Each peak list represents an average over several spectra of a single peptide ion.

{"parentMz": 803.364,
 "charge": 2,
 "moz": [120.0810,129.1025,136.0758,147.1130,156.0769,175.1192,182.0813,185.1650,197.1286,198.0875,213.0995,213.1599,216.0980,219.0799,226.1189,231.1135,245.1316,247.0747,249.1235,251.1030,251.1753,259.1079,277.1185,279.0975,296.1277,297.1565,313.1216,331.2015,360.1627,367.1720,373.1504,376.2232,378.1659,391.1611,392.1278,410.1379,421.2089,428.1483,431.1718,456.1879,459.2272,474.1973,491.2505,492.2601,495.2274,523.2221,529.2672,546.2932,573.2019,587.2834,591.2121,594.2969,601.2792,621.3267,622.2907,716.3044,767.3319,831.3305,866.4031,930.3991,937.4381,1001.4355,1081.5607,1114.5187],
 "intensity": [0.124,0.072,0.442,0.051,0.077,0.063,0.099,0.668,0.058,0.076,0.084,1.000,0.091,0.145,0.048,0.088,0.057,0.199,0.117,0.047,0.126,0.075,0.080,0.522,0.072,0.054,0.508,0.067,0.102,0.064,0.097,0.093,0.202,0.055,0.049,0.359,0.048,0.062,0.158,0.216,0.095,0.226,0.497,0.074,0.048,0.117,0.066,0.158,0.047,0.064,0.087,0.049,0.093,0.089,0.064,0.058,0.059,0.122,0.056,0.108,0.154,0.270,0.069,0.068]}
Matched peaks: 156.0769: y1 +H, 213.0995: y2 +G, 431.1718: y4 +AM[Oxidation], 601.2792: y6 +GI, 716.3044: y7 +D, 831.3305: y8 +D, 930.3991: y9 +V, 1001.4355: y10 +A, 1114.5187: y11 +I, 277.1185: b2 +EF, 391.1611: b3 +N, 367.1720: y4-CH4SO, 767.3319: y8-CH4SO, 866.4031: y9-CH4SO, 937.4381: y10-CH4SO, 259.1079: b2-H2O, 373.1504: b3-H2O, 474.1973: b4-H2O, 587.2834: b5-H2O, 249.1235: a2, 120.0810: immonium F
Assignment: EFNTIAVDDGIAM[Oxidation]GH (99%)
Modifications: oxidation on M13
Elemental formula: C68H104N18O25S
Intensity explained: 24%
Bonds covered: 11 of 14

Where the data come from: Taxonomy: Escherichia coli. Fragmentation method: HCD.